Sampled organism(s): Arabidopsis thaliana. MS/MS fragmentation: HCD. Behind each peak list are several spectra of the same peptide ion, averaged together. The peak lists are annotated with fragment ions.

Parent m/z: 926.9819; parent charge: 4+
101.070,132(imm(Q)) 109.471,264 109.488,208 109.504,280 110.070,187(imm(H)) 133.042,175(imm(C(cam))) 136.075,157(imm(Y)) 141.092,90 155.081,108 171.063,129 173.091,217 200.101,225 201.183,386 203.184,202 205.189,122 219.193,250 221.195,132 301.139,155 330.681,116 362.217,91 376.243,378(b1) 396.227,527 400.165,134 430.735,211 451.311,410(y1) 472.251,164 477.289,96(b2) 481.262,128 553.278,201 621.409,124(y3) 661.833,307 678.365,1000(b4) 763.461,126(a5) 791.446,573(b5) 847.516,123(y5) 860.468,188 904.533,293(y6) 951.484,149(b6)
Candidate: [iTRAQ8plex]-ATSNIC[Carbamidomethyl]TAQALLANMTAMYAVYHGPEGLK[iTRAQ8plex] - 0.90
Monoisotopic mass: 3703.8986 Da
Matched intensity: 45%
Species: Arabidopsis thaliana
Order not fixed by the main ion series: S3-N4, T7-H23, P25-E26, G27-L28